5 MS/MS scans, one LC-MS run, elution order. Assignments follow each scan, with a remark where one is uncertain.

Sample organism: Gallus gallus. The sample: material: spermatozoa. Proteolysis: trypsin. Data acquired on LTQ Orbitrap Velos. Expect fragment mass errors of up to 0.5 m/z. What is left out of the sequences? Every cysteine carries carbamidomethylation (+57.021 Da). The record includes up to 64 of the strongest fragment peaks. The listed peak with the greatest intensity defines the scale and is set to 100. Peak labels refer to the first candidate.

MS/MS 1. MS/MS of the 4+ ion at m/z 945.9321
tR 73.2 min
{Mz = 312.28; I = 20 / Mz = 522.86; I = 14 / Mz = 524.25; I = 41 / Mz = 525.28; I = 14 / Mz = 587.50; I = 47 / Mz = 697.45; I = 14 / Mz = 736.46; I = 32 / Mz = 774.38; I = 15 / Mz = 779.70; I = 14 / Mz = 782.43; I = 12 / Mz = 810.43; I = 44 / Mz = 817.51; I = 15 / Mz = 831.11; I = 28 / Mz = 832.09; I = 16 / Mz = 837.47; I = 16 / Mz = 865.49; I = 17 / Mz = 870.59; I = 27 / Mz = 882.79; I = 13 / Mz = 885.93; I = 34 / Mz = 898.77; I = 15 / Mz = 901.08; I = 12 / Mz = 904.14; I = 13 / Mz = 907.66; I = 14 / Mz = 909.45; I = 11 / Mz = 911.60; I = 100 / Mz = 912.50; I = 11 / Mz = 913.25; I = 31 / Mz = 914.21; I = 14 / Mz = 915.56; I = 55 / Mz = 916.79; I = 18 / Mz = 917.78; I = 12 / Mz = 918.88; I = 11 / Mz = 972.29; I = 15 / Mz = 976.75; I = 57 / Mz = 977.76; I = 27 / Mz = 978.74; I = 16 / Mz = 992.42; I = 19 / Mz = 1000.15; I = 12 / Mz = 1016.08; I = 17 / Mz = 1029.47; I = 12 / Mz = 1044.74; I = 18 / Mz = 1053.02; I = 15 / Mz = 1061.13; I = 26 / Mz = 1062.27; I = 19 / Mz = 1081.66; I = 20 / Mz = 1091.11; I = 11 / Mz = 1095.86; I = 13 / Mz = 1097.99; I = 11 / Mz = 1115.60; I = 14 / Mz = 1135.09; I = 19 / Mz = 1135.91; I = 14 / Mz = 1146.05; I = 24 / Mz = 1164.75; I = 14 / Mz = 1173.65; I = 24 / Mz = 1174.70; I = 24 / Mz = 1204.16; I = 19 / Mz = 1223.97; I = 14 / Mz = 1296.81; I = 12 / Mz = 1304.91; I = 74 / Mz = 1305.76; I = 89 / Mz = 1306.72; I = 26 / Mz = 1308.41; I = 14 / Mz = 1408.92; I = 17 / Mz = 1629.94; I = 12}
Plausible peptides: not identified

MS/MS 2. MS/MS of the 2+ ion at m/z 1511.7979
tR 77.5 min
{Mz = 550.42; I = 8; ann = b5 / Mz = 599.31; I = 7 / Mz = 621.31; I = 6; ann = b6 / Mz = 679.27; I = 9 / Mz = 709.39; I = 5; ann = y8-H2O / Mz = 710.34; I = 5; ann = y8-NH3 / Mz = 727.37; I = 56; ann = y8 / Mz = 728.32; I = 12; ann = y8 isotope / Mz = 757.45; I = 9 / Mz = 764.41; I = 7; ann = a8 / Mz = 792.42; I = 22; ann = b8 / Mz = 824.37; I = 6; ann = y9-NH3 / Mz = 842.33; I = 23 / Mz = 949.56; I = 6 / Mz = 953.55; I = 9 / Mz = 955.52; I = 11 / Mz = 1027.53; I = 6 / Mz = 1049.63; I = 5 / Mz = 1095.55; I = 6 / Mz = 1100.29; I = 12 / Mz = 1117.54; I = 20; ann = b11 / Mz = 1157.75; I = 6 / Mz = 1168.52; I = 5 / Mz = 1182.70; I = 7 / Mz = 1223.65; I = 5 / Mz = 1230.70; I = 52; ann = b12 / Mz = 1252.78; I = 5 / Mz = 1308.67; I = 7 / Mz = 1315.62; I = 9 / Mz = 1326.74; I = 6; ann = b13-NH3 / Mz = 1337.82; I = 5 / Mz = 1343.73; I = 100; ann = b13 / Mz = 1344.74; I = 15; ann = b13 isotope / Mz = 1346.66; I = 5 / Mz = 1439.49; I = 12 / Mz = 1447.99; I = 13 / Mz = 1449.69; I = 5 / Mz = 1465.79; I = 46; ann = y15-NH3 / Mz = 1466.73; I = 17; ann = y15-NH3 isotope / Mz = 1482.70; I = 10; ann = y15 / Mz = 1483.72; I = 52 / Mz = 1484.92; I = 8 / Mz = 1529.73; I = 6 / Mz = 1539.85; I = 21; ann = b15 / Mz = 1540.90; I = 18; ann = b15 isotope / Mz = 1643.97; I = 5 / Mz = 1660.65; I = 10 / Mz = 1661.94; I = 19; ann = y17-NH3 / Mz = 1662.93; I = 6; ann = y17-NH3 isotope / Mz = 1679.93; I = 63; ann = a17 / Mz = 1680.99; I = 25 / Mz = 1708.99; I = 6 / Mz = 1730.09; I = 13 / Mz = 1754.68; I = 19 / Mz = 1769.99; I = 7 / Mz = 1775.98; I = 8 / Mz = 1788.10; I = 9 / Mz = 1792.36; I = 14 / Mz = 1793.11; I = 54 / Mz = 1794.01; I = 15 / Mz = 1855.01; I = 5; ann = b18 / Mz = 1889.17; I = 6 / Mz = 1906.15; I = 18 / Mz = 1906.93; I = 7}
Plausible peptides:
1. HIADLAGNPEVILPVPAFNVINGGSHAGNK via the M+1 peak (confidence 0.90)

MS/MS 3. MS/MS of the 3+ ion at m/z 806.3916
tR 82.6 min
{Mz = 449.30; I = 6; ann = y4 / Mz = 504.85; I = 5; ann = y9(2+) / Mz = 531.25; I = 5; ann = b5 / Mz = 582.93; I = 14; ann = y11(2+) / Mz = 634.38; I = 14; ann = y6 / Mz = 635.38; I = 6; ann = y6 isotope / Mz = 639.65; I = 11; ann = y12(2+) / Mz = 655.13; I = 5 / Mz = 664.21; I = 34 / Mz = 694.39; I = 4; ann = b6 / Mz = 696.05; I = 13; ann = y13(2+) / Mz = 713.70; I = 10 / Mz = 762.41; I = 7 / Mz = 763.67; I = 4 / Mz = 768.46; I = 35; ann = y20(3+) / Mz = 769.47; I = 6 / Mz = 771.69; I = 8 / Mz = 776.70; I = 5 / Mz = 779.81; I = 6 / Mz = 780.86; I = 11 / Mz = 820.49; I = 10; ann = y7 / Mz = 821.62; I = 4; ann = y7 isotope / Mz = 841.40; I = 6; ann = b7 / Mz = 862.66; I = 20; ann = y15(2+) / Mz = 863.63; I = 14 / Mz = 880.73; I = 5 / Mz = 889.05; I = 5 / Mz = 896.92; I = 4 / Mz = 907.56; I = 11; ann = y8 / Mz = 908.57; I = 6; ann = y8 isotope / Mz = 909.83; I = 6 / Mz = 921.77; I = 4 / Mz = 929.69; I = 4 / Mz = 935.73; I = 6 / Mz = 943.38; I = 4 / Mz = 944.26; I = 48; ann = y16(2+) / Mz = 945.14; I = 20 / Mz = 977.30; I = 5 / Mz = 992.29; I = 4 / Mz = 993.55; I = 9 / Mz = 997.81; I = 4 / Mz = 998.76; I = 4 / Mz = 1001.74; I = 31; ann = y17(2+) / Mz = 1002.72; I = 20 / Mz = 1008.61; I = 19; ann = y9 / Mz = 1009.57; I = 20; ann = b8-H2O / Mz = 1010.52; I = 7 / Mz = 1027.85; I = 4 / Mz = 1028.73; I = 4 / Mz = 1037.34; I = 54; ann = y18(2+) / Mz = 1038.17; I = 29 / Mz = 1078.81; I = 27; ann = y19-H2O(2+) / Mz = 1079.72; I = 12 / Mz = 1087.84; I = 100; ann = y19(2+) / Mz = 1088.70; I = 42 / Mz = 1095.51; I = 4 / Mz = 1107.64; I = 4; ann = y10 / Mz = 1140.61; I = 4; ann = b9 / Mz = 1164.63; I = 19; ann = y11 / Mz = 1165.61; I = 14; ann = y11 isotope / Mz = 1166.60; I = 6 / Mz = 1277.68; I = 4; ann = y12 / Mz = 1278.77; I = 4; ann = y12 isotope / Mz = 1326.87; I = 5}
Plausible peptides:
1. DKTADYFWLIGVTSWGKGCGR (confidence 0.99)

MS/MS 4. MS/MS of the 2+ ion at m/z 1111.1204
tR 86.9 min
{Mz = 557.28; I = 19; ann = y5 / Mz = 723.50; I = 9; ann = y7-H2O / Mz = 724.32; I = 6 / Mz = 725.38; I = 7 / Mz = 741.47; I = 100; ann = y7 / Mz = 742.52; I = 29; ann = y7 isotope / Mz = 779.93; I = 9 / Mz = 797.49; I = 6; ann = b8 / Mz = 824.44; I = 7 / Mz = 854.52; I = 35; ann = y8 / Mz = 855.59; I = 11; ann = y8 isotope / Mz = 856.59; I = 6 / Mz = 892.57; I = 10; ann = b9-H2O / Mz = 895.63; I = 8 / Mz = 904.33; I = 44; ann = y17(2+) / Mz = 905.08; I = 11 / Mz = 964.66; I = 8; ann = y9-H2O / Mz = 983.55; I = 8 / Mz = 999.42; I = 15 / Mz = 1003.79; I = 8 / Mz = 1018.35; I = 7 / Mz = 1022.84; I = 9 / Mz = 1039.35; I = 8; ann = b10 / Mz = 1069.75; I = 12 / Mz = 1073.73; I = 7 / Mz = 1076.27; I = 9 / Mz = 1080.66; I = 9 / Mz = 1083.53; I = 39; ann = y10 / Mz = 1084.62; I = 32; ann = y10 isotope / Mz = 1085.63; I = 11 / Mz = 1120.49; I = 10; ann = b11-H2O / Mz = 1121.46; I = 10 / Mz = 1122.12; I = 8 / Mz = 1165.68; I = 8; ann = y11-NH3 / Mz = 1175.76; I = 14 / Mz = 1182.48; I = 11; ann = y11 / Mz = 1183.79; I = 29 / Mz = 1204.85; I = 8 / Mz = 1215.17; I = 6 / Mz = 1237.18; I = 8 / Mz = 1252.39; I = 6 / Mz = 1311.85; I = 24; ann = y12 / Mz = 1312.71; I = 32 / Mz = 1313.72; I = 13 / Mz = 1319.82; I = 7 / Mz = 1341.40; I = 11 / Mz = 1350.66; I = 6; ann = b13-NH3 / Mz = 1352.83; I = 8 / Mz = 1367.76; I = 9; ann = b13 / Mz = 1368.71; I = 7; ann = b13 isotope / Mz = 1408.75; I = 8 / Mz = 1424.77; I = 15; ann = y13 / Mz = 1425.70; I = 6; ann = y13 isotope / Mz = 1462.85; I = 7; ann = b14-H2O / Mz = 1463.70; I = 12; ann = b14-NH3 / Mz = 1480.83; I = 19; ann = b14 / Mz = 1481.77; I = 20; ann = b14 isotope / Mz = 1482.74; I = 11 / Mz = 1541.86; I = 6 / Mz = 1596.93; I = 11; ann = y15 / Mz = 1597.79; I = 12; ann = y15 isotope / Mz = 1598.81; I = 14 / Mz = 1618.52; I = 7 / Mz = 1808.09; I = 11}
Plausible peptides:
1. LLTSPIGDIEVTQLPSPEALK (confidence 0.99)

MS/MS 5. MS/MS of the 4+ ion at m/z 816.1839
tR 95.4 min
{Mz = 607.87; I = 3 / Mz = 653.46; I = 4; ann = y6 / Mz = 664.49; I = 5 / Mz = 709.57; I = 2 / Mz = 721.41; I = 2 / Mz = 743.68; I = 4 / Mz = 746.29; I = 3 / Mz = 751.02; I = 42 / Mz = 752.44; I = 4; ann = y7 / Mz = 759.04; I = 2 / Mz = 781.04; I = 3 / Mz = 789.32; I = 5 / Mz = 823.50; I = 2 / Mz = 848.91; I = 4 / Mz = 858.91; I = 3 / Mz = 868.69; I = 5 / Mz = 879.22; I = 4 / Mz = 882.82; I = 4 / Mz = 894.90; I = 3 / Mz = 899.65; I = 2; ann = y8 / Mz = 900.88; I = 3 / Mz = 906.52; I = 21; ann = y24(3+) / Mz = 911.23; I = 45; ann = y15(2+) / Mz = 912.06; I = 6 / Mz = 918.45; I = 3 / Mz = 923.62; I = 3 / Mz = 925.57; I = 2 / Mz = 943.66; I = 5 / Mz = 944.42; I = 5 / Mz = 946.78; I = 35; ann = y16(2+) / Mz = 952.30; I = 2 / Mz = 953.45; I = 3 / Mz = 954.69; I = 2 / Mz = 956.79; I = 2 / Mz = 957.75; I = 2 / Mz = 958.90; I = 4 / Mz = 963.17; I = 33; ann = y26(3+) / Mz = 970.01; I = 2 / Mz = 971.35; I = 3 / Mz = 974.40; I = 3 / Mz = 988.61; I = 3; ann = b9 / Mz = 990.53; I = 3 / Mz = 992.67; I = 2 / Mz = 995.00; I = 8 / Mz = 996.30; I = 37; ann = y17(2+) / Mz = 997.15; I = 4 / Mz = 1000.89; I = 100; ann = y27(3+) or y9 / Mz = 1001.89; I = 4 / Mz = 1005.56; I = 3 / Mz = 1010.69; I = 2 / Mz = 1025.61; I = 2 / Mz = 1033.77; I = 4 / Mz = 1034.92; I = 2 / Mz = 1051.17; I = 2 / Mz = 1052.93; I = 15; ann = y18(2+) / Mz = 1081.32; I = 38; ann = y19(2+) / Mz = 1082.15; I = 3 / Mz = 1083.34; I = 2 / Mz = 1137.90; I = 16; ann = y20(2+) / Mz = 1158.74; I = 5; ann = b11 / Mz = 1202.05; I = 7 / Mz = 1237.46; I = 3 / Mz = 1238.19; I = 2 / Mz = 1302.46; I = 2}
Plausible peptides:
1. YVIGLNEAQLGIVAPFWFKDTFVNAVGHR (confidence 0.99)